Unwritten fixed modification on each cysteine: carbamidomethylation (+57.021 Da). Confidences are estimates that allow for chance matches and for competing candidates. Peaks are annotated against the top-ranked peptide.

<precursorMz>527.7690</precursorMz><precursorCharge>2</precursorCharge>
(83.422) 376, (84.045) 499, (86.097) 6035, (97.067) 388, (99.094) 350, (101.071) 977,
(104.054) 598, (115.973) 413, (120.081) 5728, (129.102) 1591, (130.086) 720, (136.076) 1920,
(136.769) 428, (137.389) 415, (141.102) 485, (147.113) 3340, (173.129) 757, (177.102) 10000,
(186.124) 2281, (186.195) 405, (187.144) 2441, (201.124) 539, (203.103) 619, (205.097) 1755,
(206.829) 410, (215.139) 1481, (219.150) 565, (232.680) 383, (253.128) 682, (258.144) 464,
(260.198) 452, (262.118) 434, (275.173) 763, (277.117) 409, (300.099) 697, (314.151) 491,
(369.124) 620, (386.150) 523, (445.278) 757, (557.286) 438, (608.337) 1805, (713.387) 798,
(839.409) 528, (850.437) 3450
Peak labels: 147.11 -> y1 +K, 275.17 -> y2 +Q, 445.28 -> y4 +GI, 608.34 -> y5 +Y, 850.44 -> y8 +GGQ, 205.10 -> b2 +GF, 262.12 -> b3 +G, 129.10 -> y1-H2O, 130.09 -> y1-NH3, 258.14 -> y2-NH3, 177.10 -> a2, 84.05 -> Q-NH3 immonium, 86.10 -> L/I immonium, 101.07 -> Q immonium, 120.08 -> F immonium, 136.08 -> Y immonium
Leading candidate: GFGGQYGIQK (0.90)
Modified residues: none
Precursor error: -0.8 ppm
Explained intensity: 68%
Cleavages seen: 6 of 9
Precursor neutral mass: 1053.523 Da
Residues the ladder does not order: G1-F2, G4-Q5, G7-I8

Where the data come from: Taxon: Homo sapiens. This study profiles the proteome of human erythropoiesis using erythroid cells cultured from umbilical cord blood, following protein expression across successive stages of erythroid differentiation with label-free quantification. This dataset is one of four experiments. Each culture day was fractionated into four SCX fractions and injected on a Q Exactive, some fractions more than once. Sample details: material: erythroid cells differentiated from umbilical cord blood; fraction: SCX fraction 4; method: label-free, Q Exactive. enzyme=trypsin. Fragmentation mode: HCD.